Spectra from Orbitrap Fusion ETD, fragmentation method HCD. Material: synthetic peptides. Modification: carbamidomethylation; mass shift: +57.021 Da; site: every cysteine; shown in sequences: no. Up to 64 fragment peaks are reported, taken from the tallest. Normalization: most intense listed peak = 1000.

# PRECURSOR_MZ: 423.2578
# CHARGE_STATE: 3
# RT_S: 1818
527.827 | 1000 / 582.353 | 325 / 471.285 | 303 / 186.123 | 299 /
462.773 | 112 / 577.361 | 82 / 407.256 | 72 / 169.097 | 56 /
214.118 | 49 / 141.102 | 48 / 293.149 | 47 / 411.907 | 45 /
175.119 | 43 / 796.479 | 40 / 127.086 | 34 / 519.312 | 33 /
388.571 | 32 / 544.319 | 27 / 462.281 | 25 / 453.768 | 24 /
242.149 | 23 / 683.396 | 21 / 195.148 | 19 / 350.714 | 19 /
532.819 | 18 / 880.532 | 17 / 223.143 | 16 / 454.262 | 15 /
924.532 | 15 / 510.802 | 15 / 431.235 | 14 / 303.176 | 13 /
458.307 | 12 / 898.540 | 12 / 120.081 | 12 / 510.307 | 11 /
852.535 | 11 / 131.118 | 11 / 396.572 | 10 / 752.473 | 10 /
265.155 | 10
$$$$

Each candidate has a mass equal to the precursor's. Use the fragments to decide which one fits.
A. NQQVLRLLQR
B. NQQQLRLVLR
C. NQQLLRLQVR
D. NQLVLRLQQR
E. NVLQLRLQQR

E fits best.

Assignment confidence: 0.99
Peak annotations:
527.83 y8++
471.29 y7++
186.12 a2
462.77 y7-NH3++
577.36 y9++
407.26 y6++
214.12 b2
175.12 y1
796.48 y6-NH3
519.31 y8-NH3++
544.32 y4
242.15 int. LQ
683.40 y5-NH3
350.71 y5++
924.53 y7-NH3
431.24 y3
303.18 y2